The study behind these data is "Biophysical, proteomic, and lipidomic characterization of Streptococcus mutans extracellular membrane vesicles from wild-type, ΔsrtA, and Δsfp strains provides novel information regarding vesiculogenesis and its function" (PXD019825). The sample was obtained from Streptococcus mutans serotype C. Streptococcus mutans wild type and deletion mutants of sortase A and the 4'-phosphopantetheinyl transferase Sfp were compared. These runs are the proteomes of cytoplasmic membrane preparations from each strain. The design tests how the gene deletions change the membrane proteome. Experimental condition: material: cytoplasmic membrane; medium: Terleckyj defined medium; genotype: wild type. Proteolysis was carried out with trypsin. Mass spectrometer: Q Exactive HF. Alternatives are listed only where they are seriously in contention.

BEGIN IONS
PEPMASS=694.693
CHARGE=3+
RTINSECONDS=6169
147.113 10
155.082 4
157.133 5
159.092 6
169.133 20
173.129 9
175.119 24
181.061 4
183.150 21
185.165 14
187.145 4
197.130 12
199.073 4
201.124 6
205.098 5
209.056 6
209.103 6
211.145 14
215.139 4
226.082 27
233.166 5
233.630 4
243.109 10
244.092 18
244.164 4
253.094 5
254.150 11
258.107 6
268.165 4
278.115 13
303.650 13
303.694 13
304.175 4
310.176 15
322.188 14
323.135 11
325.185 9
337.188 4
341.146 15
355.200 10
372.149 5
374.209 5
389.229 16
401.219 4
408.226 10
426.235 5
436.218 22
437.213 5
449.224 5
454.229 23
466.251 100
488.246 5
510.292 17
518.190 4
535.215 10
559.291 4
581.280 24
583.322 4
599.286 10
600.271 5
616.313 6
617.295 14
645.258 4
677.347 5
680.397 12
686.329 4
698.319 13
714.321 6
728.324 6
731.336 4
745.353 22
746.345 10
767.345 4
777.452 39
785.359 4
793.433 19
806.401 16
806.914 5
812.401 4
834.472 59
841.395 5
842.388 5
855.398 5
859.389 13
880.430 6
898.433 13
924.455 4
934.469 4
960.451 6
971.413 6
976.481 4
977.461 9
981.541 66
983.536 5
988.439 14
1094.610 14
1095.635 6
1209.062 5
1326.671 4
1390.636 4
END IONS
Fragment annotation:
ion	m/z
y1 +K	147.113
y2 +Y	310.176
y4 +SI	510.292
y6 +VA	680.397
y7 +P	777.452
y7(2+)	389.229
y8 +G	834.472
y9 +F	981.541
b2 +EN	244.092
b3 +P	341.146
b4 +I	454.229
b5 +Y	617.295
b6 +N	731.336
b7 +Q	859.389
b8 +E	988.439
y14-17(2+)	806.401
b2-18	226.082
b3-18	323.135
b4-18	436.218
b5-18	599.286
b5-17	600.271
b8-17	971.413
a4	426.235
internal-GP	155.082
internal-PV-28	169.133
internal-SI-28	173.129
internal-PI-28	183.150
internal-PV	197.130
internal-SI	201.124
internal-FG	205.098
internal-PI	211.145
internal-NQ	243.109
internal-GPV	254.150
internal-QE	258.107
internal-PVA	268.165
internal-YN	278.115
internal-NPI	325.185
internal-PVAS	355.200
internal-NQE	372.149
internal-PIY	374.209
internal-FGPV	401.219
internal-YNQE	535.215
internal-PIYNQ	616.313
internal-PIYNQE	745.353
Ranking: {"ENPIYNQEIFGPVASIYK": "99%"}
Molecular formula: C97H144N22O29 | Calculated monoisotopic mass: 2081.0470 Da | Matched intensity: 57% | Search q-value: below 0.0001 | Protein's organism: Streptococcus mutans
Probable co-eluting peptide: ALHDNFSIKEGLMTTIHAYTGDQMVLDGPHR (5+, m/z 694.34): y1 175.119, b3 322.188, b4 437.213, y4 466.251, y5 581.280, b7 785.359, y7 793.433